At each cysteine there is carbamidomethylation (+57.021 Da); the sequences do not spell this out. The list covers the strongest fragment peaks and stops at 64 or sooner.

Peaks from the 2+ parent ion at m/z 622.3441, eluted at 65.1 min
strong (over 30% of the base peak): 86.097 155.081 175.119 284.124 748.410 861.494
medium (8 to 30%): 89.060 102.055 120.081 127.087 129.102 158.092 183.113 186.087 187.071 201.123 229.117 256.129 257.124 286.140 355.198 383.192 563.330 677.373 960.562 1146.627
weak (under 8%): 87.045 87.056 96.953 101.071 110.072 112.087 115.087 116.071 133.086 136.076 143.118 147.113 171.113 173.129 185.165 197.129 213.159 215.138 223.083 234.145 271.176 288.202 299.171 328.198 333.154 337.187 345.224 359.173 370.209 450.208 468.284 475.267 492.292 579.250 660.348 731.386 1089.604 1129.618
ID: PGEVLANAFGLR
Confidence: confident, 99%
Modifications: none | Error: +1.3 ppm | Matched intensity: 87% | Backbone bonds with an ion: 11 of 11 | Measured neutral mass: 1242.674 Da | Peptide ends: one end was not made by the enzyme | Order taken from the database: none
Peaks accounted for:
86.097,immonium L/I
87.056,immonium N
102.055,immonium E
112.087,immonium R-NH3
120.081,immonium F
127.087,a2
143.118,GL-CO internal
155.081,b2
158.092,y1-NH3
171.113,GL internal
175.119,y1
185.165,VL-CO internal
186.087,AN internal
187.071,GE internal
201.123,EV-CO internal
213.159,VL internal
229.117,EV internal
256.129,a3
257.124,ANA internal
271.176,y2-NH3
284.124,b3
286.140,GEV internal
288.202,y2
299.171,LAN internal
328.198,y3-NH3
333.154,NAF internal
345.224,y3
355.198,a4
370.209,LANA internal
383.192,b4
475.267,y4-NH3
492.292,y4
563.330,y5
660.348,y6-NH3
677.373,y6
731.386,y7-NH3
748.410,y7
861.494,y8
960.562,y9
1089.604,y10
1146.627,y11

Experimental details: Digest: trypsin. The method of fragmentation was HCD.